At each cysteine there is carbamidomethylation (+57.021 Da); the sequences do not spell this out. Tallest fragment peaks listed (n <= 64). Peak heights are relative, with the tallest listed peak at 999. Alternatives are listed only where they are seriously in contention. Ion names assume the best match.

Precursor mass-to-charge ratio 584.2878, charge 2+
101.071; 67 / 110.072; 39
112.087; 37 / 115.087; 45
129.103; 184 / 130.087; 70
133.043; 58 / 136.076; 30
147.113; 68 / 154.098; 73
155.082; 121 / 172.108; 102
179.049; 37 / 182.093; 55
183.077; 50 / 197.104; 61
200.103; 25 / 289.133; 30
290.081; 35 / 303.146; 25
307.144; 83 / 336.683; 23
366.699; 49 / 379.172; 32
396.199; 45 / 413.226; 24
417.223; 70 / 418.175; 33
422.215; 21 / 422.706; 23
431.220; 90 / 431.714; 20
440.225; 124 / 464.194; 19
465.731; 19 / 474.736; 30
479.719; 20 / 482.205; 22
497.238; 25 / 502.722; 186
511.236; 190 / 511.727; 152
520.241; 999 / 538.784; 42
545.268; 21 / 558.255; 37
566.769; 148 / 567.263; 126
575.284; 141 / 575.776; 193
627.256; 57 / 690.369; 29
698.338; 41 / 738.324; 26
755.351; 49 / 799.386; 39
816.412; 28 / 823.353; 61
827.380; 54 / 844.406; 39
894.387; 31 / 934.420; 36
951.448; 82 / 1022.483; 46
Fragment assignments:
147.113  y1
307.144  y2
755.351  y5
200.103  b2
413.226  b4
366.699  b6²⁺
431.220  b7²⁺
511.236  b8²⁺
129.103  y1-H2O
130.087  y1-NH3
289.133  y2-H2O
418.175  y3-H2O
738.324  y5-NH3
951.448  y7-NH3
1022.483  y8-NH3
182.093  b2-H2O
183.077  b2-NH3
396.199  b4-NH3
844.406  b7-NH3
422.215  b7-H2O²⁺
422.706  b7-NH3²⁺
502.722  b8-NH3²⁺
101.071  a1
172.108  a2
575.284  p-H2O²⁺
575.776  p-NH3²⁺
112.087  immonium R-NH3
133.043  immonium C(cam)
136.076  immonium Y
Plausible peptides: {"QAGRYRECK": "secure"}
Mods: only the fixed ones
Elemental formula: C47H78N18O15S
Calculated mass: 1166.5615 Da
Bonds covered: 5 of 8

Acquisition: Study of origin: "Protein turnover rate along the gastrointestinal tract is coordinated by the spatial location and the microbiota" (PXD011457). The sample is from Mus musculus. Sample conditions: fraction: SAX fraction pH 11. The digest was prepared with trypsin. Method used for fragmentation: HCD.